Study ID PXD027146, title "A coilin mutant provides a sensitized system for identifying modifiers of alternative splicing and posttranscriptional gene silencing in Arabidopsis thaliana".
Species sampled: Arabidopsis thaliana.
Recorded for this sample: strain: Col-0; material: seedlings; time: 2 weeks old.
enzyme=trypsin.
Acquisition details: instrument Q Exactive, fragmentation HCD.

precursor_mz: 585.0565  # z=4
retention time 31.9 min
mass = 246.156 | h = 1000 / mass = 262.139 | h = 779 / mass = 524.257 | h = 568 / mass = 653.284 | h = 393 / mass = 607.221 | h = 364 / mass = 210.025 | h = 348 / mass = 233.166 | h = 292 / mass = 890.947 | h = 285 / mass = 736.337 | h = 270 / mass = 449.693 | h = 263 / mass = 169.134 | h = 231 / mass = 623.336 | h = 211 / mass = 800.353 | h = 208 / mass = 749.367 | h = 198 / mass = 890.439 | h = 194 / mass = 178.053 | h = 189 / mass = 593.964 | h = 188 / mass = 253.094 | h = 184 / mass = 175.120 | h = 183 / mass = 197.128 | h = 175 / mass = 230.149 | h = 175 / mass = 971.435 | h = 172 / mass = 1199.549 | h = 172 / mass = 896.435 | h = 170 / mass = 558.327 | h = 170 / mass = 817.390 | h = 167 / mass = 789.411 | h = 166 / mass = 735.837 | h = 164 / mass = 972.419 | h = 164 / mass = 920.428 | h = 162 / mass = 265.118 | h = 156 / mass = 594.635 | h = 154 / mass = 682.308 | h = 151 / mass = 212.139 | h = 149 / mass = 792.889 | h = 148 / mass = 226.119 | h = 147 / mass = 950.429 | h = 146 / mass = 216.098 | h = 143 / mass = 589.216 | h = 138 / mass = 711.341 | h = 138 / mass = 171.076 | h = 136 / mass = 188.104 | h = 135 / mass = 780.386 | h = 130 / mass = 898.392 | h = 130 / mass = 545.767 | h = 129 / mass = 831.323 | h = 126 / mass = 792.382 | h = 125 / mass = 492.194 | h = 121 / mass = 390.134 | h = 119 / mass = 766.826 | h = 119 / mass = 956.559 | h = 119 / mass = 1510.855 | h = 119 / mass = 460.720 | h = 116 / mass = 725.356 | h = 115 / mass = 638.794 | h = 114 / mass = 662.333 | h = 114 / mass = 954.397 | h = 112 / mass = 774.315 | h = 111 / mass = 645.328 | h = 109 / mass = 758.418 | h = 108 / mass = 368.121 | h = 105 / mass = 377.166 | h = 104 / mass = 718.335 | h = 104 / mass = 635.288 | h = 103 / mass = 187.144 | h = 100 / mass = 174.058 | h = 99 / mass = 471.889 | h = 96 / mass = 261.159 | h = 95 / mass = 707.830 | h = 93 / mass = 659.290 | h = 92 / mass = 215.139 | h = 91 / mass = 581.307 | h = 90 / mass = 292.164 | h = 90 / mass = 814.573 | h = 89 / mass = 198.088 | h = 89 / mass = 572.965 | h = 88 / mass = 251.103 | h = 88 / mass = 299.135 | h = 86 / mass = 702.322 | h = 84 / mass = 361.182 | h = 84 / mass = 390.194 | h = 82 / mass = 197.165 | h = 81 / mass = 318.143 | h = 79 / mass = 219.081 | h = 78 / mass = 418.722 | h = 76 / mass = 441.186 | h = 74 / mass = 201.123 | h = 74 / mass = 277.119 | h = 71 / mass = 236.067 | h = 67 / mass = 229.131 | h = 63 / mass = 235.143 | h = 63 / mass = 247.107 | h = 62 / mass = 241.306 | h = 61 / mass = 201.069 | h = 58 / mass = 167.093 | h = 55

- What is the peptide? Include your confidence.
  NTTKIPVLGHADGIC(cam)HVYVDK
P(correct): 99%
Other contenders: nothing close

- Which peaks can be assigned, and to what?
  a2: 188.104
b2-H2O: 198.088
b2: 216.098
y2: 262.139
b3-H2O: 299.135
y7(2+): 460.720
y12(3+): 471.889
y9(2+): 545.767
b5: 558.327
y16(3+): 593.964
y5: 623.336
y11(2+): 638.794
y13(2+): 735.837
y13(2+) M+1: 736.337
b15(2+): 789.411
y14(2+): 792.382
y14(2+) M+1: 792.889
y16(2+): 890.439
y16(2+) M+1: 890.947
y7: 920.428